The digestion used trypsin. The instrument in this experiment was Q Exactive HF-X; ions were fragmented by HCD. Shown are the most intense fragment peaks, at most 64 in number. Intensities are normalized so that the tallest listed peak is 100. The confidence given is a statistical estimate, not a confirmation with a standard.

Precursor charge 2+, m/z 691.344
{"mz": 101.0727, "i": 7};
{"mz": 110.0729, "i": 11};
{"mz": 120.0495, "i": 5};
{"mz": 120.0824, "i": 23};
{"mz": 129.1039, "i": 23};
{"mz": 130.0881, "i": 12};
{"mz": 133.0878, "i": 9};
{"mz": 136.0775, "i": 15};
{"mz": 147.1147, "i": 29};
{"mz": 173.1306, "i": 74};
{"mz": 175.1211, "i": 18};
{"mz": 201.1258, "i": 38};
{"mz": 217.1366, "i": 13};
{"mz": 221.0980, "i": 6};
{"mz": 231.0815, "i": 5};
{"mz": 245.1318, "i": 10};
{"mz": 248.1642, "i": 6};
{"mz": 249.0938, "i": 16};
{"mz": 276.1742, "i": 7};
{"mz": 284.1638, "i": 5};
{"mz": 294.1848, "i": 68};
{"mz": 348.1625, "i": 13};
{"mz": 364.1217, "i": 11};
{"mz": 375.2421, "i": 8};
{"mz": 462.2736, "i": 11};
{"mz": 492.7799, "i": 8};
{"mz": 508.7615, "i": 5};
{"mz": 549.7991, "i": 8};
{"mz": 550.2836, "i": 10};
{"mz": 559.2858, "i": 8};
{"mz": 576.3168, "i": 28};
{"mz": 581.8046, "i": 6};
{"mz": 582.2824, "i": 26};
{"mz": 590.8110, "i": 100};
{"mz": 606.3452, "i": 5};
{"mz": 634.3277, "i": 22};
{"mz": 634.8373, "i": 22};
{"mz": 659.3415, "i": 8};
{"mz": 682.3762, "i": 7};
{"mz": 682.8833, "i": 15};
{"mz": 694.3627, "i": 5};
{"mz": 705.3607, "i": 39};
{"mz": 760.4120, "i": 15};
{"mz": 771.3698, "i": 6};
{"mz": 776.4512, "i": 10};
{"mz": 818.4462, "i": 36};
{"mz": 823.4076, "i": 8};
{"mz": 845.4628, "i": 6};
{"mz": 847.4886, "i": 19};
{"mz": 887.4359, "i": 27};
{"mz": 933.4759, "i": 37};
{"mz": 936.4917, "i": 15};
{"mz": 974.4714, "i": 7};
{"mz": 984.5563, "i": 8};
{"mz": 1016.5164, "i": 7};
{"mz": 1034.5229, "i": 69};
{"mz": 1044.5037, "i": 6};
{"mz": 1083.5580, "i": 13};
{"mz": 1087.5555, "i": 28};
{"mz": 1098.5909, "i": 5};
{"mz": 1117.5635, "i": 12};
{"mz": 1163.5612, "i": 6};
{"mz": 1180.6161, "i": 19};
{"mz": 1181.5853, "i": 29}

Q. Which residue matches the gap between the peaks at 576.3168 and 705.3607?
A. Observed 129.0439, residue mass 129.0426, matched to glutamate (E).

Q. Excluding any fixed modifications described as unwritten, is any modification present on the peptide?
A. Yes, the peptide bears oxidation on M3.

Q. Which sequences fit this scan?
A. SLM[Oxidation]TDLENSSLR, near certain

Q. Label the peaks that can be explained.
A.
- y1, 175.1211
- y3, 375.2421
- y4, 462.2736
- y5, 576.3168
- y6, 705.3607
- y7, 818.4462
- y8, 933.4759
- y9, 1034.5229
- b2, 201.1258
- b3, 348.1625
- y5-NH3, 559.2858
- y9-H2O, 1016.5164
- y9-H2O(2+), 508.7615
- y10-CH4SO, 1117.5635
- y10-H2O(2+), 582.2824
- b3-CH4SO, 284.1638
- a2, 173.1306
- parent-CH4SO(2+), 659.3415
- int(M[Oxidation]TD), 364.1217
Likely co-fragmented peptide: LSPFLEREDFK/2 at m/z 690.87, with y1 147.1147, y2 294.1848, y5 694.3627, y6 823.4076, y7 936.4917, y8 1083.5580, b9 1087.5555, y9 1180.6161